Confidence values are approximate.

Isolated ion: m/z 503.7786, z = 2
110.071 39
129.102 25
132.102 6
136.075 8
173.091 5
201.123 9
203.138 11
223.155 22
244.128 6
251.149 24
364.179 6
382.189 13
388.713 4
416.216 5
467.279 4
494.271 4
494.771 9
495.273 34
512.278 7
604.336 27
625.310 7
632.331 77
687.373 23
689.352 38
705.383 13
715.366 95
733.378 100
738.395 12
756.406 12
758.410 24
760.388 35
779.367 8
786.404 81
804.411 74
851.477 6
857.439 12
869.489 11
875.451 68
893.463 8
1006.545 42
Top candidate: HLMLHTAAL (prob. 99%)
Chemical formula: C45H75N13O11S; Calculated mass: 1005.5430 Da; Precursor error: -0.3 ppm; Bond coverage: 8 of 8; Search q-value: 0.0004; Precursor neutral mass: 1005.543 Da
Fragment annotation: y1 = 132.102; y2 = 203.138; y5 = 512.278; y7 = 756.406; y8 = 869.489; b2 = 251.149; b3 = 382.189; b4 = 495.273; b5 = 632.331; b6 = 733.378; b7 = 804.411; b8 = 875.451; y5-H2O = 494.271; y7-H2O = 738.395; y8-H2O = 851.477; b3-H2O = 364.179; b6-H2O = 715.366; b7-H2O = 786.404; b8-H2O = 857.439; a2 = 223.155; a4 = 467.279; a5 = 604.336; a6 = 705.383; precursor-H2O++ = 494.771; precursor = 1006.545; internal TA = 173.091; internal TAA = 244.128; imm. H = 110.071

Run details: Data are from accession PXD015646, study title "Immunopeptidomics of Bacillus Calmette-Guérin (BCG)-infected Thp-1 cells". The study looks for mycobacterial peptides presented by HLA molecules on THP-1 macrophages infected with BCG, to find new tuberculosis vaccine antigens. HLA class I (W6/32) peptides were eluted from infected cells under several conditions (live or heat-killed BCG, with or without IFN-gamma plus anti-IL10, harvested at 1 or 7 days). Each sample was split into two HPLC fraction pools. No protease was added before measurement. The mass spectrometer used for acquisition was Orbitrap Fusion Lumos.